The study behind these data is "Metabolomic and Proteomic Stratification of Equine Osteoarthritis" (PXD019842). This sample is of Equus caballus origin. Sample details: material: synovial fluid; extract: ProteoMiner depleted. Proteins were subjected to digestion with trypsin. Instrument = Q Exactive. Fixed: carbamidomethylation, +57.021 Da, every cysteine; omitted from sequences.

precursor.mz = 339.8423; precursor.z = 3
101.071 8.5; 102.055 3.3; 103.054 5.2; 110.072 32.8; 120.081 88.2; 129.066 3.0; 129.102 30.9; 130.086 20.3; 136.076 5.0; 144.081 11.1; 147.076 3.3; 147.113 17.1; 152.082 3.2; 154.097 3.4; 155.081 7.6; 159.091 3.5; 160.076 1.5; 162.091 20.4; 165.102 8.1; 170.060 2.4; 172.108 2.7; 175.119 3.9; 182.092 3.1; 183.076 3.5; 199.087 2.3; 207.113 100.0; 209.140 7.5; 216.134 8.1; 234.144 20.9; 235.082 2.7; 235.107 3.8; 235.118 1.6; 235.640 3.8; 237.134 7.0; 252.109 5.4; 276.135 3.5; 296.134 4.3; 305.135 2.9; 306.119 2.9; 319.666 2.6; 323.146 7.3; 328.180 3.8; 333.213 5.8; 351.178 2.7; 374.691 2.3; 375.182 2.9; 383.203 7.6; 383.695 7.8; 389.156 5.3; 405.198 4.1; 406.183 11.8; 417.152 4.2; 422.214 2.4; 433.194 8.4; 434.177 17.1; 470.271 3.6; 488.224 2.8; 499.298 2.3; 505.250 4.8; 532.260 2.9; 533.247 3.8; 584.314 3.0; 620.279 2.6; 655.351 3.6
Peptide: SFQANHVSK
ID confidence: firm, 99%
Modifications: none | Calculated monoisotopic mass: 1016.5039 Da | Explained intensity: 69% | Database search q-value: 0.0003 | Protein's organism: Equus caballus | Neutral mass: 1016.505 Da | Order taken from the database: S1-F2
Ion assignments:
- 147.113: y1
- 234.144: y2
- 333.213: y3
- 470.271: y4
- 235.640: y4^2
- 584.314: y5
- 655.351: y6
- 328.180: y6^2
- 235.107: b2
- 129.102: y1-H2O
- 130.086: y1-NH3
- 216.134: y2-H2O
- 319.666: y6-NH3^2
- 383.203: y7-H2O^2
- 383.695: y7-NH3^2
- 207.113: a2
- 209.140: int HV-CO
- 237.134: int HV
- 252.109: int NH
- 276.135: int FQ
- 323.146: int ANH
- 351.178: int NHV
- 422.214: int ANHV
- 101.071: Q immonium
- 110.072: H immonium
- 120.081: F immonium